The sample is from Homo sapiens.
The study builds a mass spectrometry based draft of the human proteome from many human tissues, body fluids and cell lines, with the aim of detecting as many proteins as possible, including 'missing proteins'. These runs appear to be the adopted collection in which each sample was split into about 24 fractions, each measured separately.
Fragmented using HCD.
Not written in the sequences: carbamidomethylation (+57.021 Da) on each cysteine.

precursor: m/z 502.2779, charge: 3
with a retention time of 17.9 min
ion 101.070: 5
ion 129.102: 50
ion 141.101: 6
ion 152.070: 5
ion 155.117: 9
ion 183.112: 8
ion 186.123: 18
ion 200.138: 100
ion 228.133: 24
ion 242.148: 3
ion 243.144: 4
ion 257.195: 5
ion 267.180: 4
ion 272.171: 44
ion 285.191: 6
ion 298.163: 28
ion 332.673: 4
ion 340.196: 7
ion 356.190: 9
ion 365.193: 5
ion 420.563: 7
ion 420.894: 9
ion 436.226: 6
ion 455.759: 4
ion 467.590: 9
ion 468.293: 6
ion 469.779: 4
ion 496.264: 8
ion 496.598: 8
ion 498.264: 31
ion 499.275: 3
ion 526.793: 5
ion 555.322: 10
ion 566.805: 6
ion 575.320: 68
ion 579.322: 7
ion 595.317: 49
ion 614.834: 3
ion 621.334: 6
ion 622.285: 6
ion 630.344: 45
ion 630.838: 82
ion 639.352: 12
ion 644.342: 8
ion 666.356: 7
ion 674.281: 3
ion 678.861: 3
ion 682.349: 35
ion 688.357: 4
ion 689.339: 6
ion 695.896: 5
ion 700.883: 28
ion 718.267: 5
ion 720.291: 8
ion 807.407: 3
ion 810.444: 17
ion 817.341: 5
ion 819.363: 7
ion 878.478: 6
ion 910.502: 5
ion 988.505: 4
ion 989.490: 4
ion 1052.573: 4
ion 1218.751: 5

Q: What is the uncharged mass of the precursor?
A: The m/z less the proton mass (1.00728), all multiplied by 3, is 1503.812 Da.

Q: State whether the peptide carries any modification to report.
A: No, nothing to report.

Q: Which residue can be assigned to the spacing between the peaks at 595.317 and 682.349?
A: The distance between the peaks is 87.032, which fits the residue mass of serine (S), 87.032.

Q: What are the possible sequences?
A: NIQPNKKSPPEPR
Confidence in the match: secure, 99%

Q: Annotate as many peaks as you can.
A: y2 at 272.171; y4 at 498.264; y5 at 595.317; y5^2+ at 298.163; y6 at 682.349; y7 at 810.444; y9 at 1052.573; y9^2+ at 526.793; y10^2+ at 575.320; y11^2+ at 639.352; y12^2+ at 695.896; b2 at 228.133; b3 at 356.190; b8 at 910.502; b8^2+ at 455.759; y6-18^2+ at 332.673; y10-17^2+ at 566.805; y11-18^2+ at 630.344; y11-17^2+ at 630.838; a2 at 200.138; prec-17^3+ at 496.598; internal IQ at 242.148; internal NK at 243.144; internal KK at 257.195; internal PNK at 340.196; internal PNKK at 468.293; internal PNKKS at 555.322; Q immonium at 101.070

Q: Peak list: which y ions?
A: y2, y4, y5, y6, y7, y9, y10, y11 and y12.

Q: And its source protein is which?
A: NADH-cytochrome b5 reductase 1 (CYB5R1, Q9UHQ9), residues 162 to 174.

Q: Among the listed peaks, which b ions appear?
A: b2, b3 and b8.

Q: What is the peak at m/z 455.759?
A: m/z 455.759 represents b8^2+, namely the first 8 residues (NIQPNKKS), charge 2+.